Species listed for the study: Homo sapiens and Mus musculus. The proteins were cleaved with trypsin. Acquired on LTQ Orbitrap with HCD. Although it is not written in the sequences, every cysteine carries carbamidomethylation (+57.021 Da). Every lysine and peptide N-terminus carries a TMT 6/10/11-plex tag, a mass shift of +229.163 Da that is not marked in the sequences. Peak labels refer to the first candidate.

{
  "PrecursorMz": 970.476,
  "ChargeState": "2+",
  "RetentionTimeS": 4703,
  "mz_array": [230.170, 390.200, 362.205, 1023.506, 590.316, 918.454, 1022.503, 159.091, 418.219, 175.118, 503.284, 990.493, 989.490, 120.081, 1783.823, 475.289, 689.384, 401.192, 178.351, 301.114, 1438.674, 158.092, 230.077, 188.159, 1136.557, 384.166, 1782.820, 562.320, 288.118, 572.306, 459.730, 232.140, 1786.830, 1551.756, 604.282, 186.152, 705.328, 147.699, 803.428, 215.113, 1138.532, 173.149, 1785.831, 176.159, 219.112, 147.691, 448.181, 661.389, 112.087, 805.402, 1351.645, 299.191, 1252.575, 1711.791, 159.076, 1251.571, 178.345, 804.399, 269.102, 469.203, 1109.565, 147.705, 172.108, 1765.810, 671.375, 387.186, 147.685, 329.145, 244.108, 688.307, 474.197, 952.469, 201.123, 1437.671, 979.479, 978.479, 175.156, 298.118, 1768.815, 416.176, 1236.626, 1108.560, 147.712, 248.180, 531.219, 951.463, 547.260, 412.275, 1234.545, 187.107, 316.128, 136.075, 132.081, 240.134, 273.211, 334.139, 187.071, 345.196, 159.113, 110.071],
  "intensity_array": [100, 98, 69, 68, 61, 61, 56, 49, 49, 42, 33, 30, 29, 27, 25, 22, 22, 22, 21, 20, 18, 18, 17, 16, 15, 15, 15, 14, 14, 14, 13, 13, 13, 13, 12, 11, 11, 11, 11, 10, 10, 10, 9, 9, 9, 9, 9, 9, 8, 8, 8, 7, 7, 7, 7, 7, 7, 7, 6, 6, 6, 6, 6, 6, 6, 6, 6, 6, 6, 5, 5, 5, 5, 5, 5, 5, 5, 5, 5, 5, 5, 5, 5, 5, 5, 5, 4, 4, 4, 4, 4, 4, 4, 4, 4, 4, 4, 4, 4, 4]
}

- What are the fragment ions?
  230.170: intact tag, 390.200: b1, 362.205: a1, 1023.506: y9 13C, 590.316: b3, 918.454: b6, 1022.503: y9, 159.091: immonium W, 418.219: y3, 175.118: y1, 503.284: b2, 990.493: b7 13C, 989.490: b7, 120.081: immonium F, 475.289: a2, 689.384: b4, 401.192: y3-NH3, 301.114: int(NDA), 158.092: y1-NH3, 230.077: int(ND), 1136.557: b8, 562.320: a3, 288.118: int(TGE), 572.306: b3-H2O, 232.140: y2, 604.282: y5, 705.328: y6, 803.428: b5, 215.113: y2-NH3, 219.112: int(AF), 448.181: int(NDAF), 661.389: a4, 112.087: immonium R-NH3, 1252.575: y11 13C, 159.076: int(TG), 1251.571: y11, 804.399: y7, 1109.565: a8 13C, 671.375: b4-H2O, 387.186: int(VTGE), 329.145: int(VND), 244.108: int(WG), 688.307: y6-NH3, 474.197: int(TGEW), 952.469: y8 13C, 201.123: int(LS), 1437.671: y13, 298.118: int(EW-H2O), 416.176: int(SVND), 1108.560: a8, 951.463: y8, 547.260: y4, 1234.545: y11-NH3, 187.107: int(SV), 316.128: int(EW), 334.139: int(DAF), 187.071: int(DA), 159.113: int(SV-CO)

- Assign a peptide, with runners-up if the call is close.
  #1 CLSVNDAFVTGEWGR - 0.99

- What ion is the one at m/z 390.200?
  The ion observed at m/z 390.200 is b1. It represents the first residue (C), charge 1+.

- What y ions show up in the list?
  y1, y2, y3, y4, y5, y6, y7, y8, y9, y11 and y13.

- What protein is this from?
  Peroxiredoxin-5, mitochondrial (PRDX5, P30044, Homo sapiens), residues 125 to 139.

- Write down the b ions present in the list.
  b1, b2, b3, b4, b5, b6, b7 and b8.